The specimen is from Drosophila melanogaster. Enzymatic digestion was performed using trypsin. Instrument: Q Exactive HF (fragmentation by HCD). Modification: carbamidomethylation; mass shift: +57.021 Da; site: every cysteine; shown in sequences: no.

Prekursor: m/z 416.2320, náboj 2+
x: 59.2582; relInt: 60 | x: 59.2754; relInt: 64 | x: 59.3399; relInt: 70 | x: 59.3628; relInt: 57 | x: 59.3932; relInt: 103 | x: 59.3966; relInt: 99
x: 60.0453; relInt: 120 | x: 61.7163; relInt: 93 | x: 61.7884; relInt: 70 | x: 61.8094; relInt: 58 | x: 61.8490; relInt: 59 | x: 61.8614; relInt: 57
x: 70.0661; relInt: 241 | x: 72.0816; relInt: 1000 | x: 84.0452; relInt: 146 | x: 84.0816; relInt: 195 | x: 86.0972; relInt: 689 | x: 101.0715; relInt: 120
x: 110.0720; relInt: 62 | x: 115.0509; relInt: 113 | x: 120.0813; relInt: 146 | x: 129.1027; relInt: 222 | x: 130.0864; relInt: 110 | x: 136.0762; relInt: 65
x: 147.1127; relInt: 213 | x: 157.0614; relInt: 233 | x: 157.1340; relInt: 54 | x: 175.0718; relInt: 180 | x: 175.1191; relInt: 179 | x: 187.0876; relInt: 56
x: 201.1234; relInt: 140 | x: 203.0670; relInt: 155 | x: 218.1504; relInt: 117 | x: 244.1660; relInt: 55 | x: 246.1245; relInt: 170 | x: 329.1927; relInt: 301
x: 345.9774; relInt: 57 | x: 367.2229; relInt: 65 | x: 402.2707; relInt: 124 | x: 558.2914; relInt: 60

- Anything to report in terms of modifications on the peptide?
  No modification to report.

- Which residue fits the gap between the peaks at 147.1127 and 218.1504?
  The difference is 71.0377, which corresponds to alanine (A), residue mass 71.0371.

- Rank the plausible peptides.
  SDVQALAK (firm, 99%)

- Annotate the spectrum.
  * 60.0453 = a1
* 72.0816 = immonium V
* 84.0452 = immonium Q-NH3
* 84.0816 = immonium K-NH3
* 86.0972 = immonium L/I
* 101.0715 = immonium Q
* 129.1027 = y1-H2O
* 130.0864 = y1-NH3
* 147.1127 = y1
* 175.0718 = a2
* 201.1234 = y2-NH3
* 203.0670 = b2
* 218.1504 = y2
* 402.2707 = y4